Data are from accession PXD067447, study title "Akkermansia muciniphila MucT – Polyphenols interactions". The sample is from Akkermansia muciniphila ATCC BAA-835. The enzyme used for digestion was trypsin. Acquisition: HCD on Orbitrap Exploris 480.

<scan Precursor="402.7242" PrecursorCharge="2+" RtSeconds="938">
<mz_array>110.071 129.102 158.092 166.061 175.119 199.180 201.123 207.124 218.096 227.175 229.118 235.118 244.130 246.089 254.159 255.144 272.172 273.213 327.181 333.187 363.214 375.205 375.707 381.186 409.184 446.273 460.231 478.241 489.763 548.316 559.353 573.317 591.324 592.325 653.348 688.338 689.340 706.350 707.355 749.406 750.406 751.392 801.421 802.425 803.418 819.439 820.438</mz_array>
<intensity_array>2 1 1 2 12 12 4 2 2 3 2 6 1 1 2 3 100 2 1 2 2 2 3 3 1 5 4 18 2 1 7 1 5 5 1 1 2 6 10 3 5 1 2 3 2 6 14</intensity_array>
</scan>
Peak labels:
158.092 → y1-NH3
175.119 → y1
218.096 → a2
246.089 → b2
333.187 → y3
446.273 → y4
559.353 → y5
What it could be:
1. AC(pam)ILTGR | 40%
2. other | 60%
Observed mass: 803.434 Da